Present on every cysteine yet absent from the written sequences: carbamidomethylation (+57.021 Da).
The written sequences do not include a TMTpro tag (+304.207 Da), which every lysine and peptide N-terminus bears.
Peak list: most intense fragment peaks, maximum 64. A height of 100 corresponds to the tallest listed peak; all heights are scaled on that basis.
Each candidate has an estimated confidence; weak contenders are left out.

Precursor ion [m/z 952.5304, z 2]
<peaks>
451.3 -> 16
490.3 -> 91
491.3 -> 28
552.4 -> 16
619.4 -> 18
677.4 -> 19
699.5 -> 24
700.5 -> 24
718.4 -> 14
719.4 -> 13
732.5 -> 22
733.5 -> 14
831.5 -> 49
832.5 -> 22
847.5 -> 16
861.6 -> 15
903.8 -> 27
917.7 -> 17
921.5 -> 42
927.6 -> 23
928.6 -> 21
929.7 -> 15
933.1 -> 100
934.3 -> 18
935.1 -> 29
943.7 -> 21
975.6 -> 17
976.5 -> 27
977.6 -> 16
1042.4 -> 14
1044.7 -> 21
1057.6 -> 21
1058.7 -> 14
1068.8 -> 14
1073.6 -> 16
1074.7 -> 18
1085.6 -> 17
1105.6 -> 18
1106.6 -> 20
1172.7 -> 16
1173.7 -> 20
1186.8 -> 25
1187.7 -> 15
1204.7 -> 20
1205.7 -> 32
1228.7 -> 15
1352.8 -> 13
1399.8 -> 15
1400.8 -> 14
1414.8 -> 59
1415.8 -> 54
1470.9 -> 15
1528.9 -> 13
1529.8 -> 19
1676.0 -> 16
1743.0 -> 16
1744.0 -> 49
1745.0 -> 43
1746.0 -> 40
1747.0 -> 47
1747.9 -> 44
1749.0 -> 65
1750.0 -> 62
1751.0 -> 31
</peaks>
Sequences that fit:
  AENIVLLELDMPSR: 99%
Modifications: only the fixed ones; Elemental formula: C77[13C]7H143N19[15N]2O26S; Calculated monoisotopic mass: 1903.0409 Da; Precursor error: +2.8 ppm; Intensity explained: 35%; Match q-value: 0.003; Species: Homo sapiens; Observed mass: 1903.046 Da; Order not shown by the fragments: A1-E2, L9-D10, M11-R14
Fragment matches:
- y4, 490.3
- y6, 718.4
- y7, 847.5
- y9, 1073.6
- y10, 1172.7
- y12, 1399.8
- b3, 619.4
- b4, 732.5
- b5, 831.5
- b7, 1057.6
- b8, 1186.8
- b10, 1414.8
- b6-NH3, 927.6
- y12^2 or y6-H2O, 700.5
- y13 or b11-NH3, 1528.9
- p-H2O^2, 943.7
- y4 isotope, 491.3
- b5 isotope, 832.5
- b7 isotope, 1058.7
- b8 isotope, 1187.7
- y12 isotope, 1400.8
- b10 isotope, 1415.8

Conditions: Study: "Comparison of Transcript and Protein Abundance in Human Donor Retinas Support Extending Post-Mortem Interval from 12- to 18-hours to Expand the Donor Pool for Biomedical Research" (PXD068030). The biological material was derived from Homo sapiens. Sample details: material: retina (macular punch inferior to fovea); mixed in multiplex: post-mortem interval 12 h and 18 h, 7 donors; fraction: high pH fraction 24% acetonitrile. Proteolysis was carried out with trypsin. Run on Orbitrap Eclipse, fragmented with CID. Fragment m/z values are accurate only to about 0.5.